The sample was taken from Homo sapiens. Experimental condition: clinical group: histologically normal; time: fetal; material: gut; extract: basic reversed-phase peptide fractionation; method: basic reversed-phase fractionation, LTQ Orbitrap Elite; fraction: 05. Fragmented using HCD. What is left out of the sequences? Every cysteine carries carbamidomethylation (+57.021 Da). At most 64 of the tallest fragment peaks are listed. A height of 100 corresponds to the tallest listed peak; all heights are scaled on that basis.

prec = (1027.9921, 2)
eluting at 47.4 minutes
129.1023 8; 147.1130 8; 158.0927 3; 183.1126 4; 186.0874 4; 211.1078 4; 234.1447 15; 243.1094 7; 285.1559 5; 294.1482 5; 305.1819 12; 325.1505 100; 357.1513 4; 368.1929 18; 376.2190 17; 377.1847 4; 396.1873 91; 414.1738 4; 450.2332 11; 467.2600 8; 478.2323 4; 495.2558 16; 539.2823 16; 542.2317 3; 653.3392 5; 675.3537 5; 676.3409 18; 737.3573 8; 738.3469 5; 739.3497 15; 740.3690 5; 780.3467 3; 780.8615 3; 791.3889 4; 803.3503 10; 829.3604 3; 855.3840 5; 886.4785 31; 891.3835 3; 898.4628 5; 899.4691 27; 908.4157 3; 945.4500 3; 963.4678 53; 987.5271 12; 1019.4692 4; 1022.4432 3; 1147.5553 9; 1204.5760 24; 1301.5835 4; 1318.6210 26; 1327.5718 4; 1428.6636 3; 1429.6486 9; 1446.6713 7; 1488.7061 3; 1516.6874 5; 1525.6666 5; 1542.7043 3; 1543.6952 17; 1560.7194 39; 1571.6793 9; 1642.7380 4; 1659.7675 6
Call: (-17.03)-QVNAVNQNGCTPLHYAASK
Conf.: 99%
Also possible: n/a
Chemical formula: C87H135N27O29S; Theoretical neutral mass: 2053.9640 Da; Error: +2.8 ppm; Cleavages seen: 16 of 18; Taxon: Homo sapiens; Order not shown by the fragments: Q1-V2, P12-L13
Identified fragments: 325.1505 (b3+), 396.1873 (b4+), 963.4678 (y18-H2O++), 1560.7194 (y14+), 886.4785 (y8+), 1318.6210 (y12+), 1204.5760 (y11+), 676.3409 (y6+), 368.1929 (a4+), 376.2190 (y4+), 1543.6952 (y14-NH3+), 539.2823 (y5+), 495.2558 (b5+), 234.1447 (y2+), 987.5271 (y9+), 305.1819 (y3+), 1429.6486 (y13-NH3+), 1147.5553 (y10+), 129.1023 (y1-H2O+), 737.3573 (b7+), 147.1130 (y1+), 467.2600 (a5+), 1446.6713 (y13+), 243.1094 (int NQ), 653.3392 (int PLHYAA), 285.1559 (int VNA), 1516.6874 (b14+), 1301.5835 (y12-NH3+), 183.1126 (a2+), 211.1078 (b2+), 186.0874 (int NA), 357.1513 (int NQN), 414.1738 (int NQNG), 1019.4692 (p-NH3++), 478.2323 (b5-NH3+), 1488.7061 (a14+), 1542.7043 (y14-H2O+), 908.4157 (b9+), 1428.6636 (y13-H2O+), 780.8615 (y14++), 158.0927 (int NA-CO)